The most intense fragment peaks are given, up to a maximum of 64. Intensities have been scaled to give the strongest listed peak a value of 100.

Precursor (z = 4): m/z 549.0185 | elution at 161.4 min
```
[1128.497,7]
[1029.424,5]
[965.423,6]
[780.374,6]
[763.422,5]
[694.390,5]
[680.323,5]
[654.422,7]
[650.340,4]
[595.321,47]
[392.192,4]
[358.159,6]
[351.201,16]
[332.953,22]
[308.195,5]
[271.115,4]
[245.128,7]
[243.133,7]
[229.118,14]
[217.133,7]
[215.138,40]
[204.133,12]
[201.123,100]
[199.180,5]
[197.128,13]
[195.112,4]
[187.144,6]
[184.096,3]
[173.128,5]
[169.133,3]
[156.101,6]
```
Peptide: DIEIYSLC[Methylthio]EHHLVPFFGK (good)
Calculated monoisotopic mass: 2192.0435 Da; Bonds covered: 8 of 17; Measured neutral mass: 2192.045 Da
Fragment assignments: 169.133 int VP-CO | 197.128 int VP | 201.123 a(2) | 204.133 y(2) | 215.138 int IE-CO | 217.133 int PF-CO | 229.118 b(2) | 243.133 int IE | 245.128 int PF | 351.201 y(3) | 358.159 b(3) | 392.192 int PFF | 595.321 y(5) | 680.323 y(11)(2+) | 694.390 y(6) | 780.374 y(13)(2+)

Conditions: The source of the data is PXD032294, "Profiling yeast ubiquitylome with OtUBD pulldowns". The sample analysed here came from Saccharomyces cerevisiae. Recorded for this sample: material: whole cell lysate, affinity pulldown eluate; medium: YPD; time: mid-exponential phase. Proteolysis: trypsin. Instrument of acquisition: Q Exactive.